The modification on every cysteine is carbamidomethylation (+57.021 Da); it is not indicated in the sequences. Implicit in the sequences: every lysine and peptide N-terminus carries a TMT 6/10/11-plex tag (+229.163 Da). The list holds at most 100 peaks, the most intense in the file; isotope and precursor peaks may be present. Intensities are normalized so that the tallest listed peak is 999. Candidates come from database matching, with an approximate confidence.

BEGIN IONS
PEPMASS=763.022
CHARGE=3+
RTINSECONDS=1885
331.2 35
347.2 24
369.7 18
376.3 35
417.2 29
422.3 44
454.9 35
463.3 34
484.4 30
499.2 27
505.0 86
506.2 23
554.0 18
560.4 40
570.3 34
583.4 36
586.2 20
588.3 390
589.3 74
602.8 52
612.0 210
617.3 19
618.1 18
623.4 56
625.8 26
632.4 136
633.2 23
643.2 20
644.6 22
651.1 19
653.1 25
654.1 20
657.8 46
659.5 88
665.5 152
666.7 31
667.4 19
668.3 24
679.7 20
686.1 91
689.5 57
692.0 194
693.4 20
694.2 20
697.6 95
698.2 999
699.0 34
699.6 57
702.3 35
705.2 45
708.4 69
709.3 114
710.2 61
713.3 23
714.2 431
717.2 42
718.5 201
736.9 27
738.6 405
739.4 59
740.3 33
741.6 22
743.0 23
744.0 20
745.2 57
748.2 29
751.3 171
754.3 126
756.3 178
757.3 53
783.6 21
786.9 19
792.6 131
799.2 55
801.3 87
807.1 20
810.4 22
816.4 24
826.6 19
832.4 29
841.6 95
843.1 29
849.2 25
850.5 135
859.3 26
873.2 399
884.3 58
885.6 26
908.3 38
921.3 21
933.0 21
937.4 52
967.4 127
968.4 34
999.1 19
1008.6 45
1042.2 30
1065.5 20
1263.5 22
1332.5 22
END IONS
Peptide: TPASGLQT[Phospho]PTST[Phospho]PAPGSATR [75%] / TPASGLQT[Phospho]PTS[Phospho]TPAPGSATR [15%] / TPAS[Phospho]GLQTPTST[Phospho]PAPGSATR [5%]
The fragments leave the site open.
From protein: Splicing factor ESS-2 homolog (ESS2, Q96DF8) | Protein positions: 430-449 | Observed mass: 2286.044 Da
Matched peaks, taking the likeliest candidate:
331.2	b(1)
347.2	y(3)
499.2	b(3)
588.3	y(6)
589.3	y(6) 13C
612.0	y(12) 2+
632.4	b(10) 2+
659.5	y(7)
702.3	y(13) 2+
756.3	y(8) or b(6)
801.3	b(14)-H3PO4 2+
841.6	b(14)-H2O 2+
850.5	b(14) 2+
884.3	b(7)
937.4	y(9)
967.4	b(8)-H3PO4
968.4	b(8)-H3PO4 13C
1065.5	b(8)
1263.5	b(10)

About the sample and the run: The analysed material came from Homo sapiens. Sample details: strain: HEK293T; material: cells; extract: phosphopeptide enrichment (Fe-NTA); fraction: 3. The proteins were cleaved with trypsin. Note that the data were acquired on Orbitrap Fusion Lumos with CID fragmentation. Fragment m/z values are accurate only to about 0.5.